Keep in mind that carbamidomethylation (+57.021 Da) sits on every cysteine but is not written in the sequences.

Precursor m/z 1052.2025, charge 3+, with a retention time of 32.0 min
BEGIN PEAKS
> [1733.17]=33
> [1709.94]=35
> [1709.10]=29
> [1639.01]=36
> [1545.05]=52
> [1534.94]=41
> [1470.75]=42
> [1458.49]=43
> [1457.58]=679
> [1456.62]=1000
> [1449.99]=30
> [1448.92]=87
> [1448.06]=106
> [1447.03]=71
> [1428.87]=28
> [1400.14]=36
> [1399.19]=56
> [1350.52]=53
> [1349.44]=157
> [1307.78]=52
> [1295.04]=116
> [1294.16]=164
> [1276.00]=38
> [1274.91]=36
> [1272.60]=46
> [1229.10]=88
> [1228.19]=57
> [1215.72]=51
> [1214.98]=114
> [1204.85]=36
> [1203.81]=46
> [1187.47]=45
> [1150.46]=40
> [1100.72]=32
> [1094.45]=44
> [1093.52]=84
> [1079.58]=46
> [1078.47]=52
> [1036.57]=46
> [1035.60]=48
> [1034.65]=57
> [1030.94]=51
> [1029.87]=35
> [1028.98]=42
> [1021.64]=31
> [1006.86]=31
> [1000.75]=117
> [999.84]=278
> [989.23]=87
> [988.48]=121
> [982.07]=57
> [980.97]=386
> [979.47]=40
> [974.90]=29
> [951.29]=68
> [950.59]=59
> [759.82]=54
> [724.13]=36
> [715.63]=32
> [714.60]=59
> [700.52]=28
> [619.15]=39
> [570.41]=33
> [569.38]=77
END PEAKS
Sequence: SKPTQANPQGGISNQEAPIHVSNVMPLDPK, probability 90%
PTMs: none
Chemical formula: C135H220N40O45S
Calculated mass: 3153.5877 Da
Error: -0.6 ppm
Explained intensity: 37%
Bonds covered: 7 of 29
Species: Bacillus subtilis
Order not fixed by the main ion series: S1-K2, P3-N7, P8-I12, S13-A17, P18-V24, P26-D28, P29-K30
Matched peaks:
- 569.38: y5
- 700.52: y6
- 1447.03: y13
- 724.13: y13++
- 988.48: y18++
- 1214.98: y23++
- 980.97: y28+++
- 1709.10: b17
- 1228.19: b24++
- 1456.62: b28++
- 1428.87: y13-H2O
- 1093.52: y21-H2O++ or y21-NH3++
- 570.41: y5 isotope
- 1709.94: b17 isotope

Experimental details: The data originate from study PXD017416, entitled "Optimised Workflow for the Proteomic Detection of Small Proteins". Organism: Bacillus subtilis subsp. subtilis str. 168. Sample details: strain: 168 trp+; material: cells (intracellular proteins); extract: Lys-C digest; method: LTQ Orbitrap Elite, CID. Frag. method: CID. Fragment m/z values are accurate only to about 0.5.